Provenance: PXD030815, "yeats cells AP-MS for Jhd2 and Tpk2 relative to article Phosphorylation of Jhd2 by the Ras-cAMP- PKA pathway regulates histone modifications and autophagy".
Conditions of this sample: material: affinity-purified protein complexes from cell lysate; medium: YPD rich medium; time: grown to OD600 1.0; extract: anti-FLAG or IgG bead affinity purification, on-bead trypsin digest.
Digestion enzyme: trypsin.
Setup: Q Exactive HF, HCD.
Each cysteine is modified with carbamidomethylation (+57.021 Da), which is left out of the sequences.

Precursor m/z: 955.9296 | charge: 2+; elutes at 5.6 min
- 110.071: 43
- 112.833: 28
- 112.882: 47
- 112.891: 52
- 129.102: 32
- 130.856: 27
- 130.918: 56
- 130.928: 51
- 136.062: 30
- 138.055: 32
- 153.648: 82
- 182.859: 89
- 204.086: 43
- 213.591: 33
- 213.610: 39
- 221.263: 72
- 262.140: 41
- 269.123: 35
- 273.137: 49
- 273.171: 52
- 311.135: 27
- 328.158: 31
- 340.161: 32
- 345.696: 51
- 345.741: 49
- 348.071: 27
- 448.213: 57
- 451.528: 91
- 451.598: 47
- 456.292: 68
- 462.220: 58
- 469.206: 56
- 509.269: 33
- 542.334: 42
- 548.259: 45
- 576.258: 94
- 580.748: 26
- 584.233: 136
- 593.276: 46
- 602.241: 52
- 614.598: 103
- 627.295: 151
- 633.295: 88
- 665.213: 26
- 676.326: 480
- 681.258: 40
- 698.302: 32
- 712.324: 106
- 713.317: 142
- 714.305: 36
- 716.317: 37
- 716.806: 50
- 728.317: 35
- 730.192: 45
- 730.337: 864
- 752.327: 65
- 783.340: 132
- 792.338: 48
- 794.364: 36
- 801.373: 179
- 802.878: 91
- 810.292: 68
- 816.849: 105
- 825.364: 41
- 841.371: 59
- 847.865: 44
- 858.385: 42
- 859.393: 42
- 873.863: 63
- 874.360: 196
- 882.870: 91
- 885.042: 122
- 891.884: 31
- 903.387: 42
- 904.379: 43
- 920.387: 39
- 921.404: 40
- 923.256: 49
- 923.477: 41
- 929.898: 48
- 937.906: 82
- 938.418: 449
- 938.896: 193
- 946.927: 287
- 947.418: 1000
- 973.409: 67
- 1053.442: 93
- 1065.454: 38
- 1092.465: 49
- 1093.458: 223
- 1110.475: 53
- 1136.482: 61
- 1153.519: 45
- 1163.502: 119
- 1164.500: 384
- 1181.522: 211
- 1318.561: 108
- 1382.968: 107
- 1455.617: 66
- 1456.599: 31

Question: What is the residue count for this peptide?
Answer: It has 17 residues.

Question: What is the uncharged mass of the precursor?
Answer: Subtract 1.00728 from the m/z and multiply the result by 2: 1909.845 Da.

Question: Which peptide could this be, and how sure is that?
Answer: QAQQHHQDHAPGNAEDK
Conf.: 99%

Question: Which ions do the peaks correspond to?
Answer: 110.071: Imm-H; 129.102: y1-H2O+; 262.140: y2+; 269.123: int PGN; 311.135: b3-NH3+; 328.158: b3+; 340.161: int APGN; 462.220: y4+; 576.258: y5+; 593.276: b5+; 633.295: y6+; 712.324: b6-H2O+; 713.317: b6-NH3+; 716.317: b13-H2O++; 716.806: b13-NH3++; 728.317: y13++; 730.337: b6+; 752.327: b14-NH3++; 783.340: y14-H2O++; 792.338: y14++; 801.373: y8+; 816.849: b15-NH3++; 825.364: b15++; 841.371: b7-NH3+; 847.865: y15-NH3++; 858.385: b7+; 859.393: b7+ isotope; 873.863: b16-H2O++; 874.360: b16-NH3++; 882.870: b16++; 891.884: y16++; 921.404: y9-NH3+; 938.418: y9+; 946.927: parent-H2O++; 947.418: parent-NH3++; 973.409: b8+; 1053.442: y10+; 1092.465: b9-H2O+; 1093.458: b9-NH3+; 1110.475: b9+; 1153.519: a10+; 1163.502: b10-H2O+; 1164.500: b10-NH3+; 1181.522: b10+; 1318.561: y12+; 1455.617: y13+